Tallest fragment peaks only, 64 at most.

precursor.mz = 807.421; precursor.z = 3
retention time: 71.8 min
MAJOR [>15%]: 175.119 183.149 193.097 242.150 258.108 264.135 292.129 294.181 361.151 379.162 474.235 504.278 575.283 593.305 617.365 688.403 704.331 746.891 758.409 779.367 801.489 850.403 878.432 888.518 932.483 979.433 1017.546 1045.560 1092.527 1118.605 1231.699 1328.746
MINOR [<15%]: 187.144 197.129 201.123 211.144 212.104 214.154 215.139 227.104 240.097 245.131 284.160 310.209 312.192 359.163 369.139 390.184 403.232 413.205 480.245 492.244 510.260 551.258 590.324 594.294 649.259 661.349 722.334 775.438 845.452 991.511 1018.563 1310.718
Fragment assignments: 175.119: y1 +R | 403.232: y3 +ID | 504.278: y4 +T | 617.365: y5 +L | 688.403: y6 +A | 801.489: y7 +L | 888.518: y8 +S | 1017.546: y9 +E | 1118.605: y10 +T | 1231.699: y11 +L | 1328.746: y12 +P | 379.162: b3 +[Carbamidomethyl]-YSA | 492.244: b4 +L | 593.305: b5 +T | 722.334: b6 +E | 850.403: b7 +Q | 979.433: b8 +E | 1092.527: b9 +L | 1310.718: y12-H2O | 361.151: b3-H2O | 474.235: b4-H2O | 575.283: b5-H2O | 704.331: b6-H2O | 193.097: a1 | 183.149: internal LP-CO | 187.144: internal LT-CO | 197.129: internal LT-H2O | 201.123: internal SL | 211.144: internal LP | 215.139: internal LT | 240.097: internal EQ-H2O | 258.108: internal EQ | 294.181: internal PLT-H2O | 312.192: internal PLT
Top candidate: [Carbamidomethyl]-YSALTEQELPLTESLALTIDR [low]

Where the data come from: Proteolysis: trypsin. Acquired on Q Exactive HF with HCD.